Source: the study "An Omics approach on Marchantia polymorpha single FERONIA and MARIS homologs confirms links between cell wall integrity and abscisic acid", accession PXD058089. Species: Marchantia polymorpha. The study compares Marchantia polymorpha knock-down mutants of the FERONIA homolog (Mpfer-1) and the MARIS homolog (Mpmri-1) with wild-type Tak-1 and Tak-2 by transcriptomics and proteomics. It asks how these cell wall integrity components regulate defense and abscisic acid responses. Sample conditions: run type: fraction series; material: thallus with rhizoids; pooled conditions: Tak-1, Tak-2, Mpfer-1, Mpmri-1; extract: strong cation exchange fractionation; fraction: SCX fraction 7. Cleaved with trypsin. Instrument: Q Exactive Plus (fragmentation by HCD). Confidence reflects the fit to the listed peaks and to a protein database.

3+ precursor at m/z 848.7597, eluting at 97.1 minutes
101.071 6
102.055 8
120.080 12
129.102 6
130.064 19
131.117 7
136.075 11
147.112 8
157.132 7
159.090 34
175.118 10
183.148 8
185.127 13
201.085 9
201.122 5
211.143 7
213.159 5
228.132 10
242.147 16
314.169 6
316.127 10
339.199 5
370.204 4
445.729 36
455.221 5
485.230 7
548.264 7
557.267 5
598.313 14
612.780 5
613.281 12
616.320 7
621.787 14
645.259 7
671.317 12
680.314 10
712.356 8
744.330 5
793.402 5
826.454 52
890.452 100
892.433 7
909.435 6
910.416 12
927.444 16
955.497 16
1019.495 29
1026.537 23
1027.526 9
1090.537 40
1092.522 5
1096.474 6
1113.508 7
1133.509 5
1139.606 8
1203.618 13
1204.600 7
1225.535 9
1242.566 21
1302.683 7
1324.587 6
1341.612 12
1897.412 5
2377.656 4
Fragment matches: y1 at 175.118, y5 at 680.314, y6 at 793.402, y7 at 890.452, y7²⁺ at 445.729, y8 at 1019.495, y9 at 1090.537, y10 at 1203.618, y11 at 1302.683, b2 at 242.147, b3 at 370.204, b4 at 485.230, b5 at 598.313, b6 at 712.356, b8 at 927.444, b9 at 1113.508, b10 at 1242.566, b11 at 1341.612, y5-CH4SO at 616.320, y7-CH4SO at 826.454, y8-CH4SO at 955.497, y9-CH4SO at 1026.537, b8-H2O at 909.435, b8-NH3 at 910.416, b10-NH3 at 1225.535, b11-NH3 at 1324.587, LA-CO internal at 157.132, PI-CO internal at 183.148, LA internal at 185.127, AE internal at 201.085, PI internal at 211.143, VL internal at 213.159, LN internal at 228.132, LAE internal at 314.169, WE internal at 316.127, PIQ internal at 339.199, imm Q at 101.071, imm E at 102.055, imm W at 159.090
Peptide: LQQDLNNTWEVLAEPIQM[+15.9949]VMR
Est. probability: 0.60
Alternatives: LQQDLNNTWEVLAEPIQMVM[+15.9949]R [0.35]
From protein: Adenylosuccinate lyase (AXG93_2752s1670, A0A176VV32)